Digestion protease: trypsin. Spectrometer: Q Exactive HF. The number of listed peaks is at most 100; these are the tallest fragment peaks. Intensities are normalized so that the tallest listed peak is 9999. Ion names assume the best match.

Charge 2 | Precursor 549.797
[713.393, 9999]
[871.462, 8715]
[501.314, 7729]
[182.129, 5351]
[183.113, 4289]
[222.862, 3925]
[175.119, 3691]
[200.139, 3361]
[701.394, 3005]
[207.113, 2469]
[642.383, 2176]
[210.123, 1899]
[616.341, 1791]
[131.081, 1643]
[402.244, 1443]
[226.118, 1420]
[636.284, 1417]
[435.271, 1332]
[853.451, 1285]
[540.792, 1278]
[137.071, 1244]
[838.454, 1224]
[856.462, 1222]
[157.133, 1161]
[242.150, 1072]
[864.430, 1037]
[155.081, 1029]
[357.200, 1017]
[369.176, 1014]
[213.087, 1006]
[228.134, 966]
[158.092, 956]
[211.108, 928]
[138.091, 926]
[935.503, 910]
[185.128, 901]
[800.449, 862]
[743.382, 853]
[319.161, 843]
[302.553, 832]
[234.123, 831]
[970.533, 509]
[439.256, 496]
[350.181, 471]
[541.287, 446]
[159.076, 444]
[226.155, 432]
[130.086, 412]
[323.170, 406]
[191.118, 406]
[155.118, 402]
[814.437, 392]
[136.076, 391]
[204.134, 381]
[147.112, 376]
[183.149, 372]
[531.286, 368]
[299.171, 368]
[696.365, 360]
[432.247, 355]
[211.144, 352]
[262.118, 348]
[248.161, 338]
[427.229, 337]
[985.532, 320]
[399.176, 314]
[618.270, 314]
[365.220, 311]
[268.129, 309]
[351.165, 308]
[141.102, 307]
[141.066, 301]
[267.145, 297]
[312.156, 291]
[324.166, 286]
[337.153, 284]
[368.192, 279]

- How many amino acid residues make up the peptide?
  Residue count: 11.

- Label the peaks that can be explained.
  {"y1 +R": 175.12, "y4 +GGL": 402.24, "y5 +V": 501.31, "y6 +D": 616.34, "y7 +P": 713.39, "y7++": 357.20, "y8 +T": 814.44, "y9 +G": 871.46, "y10 +V": 970.53, "b2 +QV": 228.13, "y1-NH3": 158.09, "y7-NH3": 696.37, "y9-H2O": 853.45, "y9-H2O++": 427.23, "b2-H2O": 210.12, "b2-NH3": 211.11, "b3-H2O": 267.15, "b3-NH3": 268.13, "b4-H2O": 368.19, "b4-NH3": 369.18, "a2": 200.14, "parent-H2O++": 540.79, "parent-NH3++": 541.29, "GT-CO internal": 131.08, "GT-H2O internal": 141.07, "GT internal": 159.08, "PD internal": 213.09, "PDV internal": 312.16}

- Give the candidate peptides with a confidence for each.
  QVGTPDVGGLR (0.99)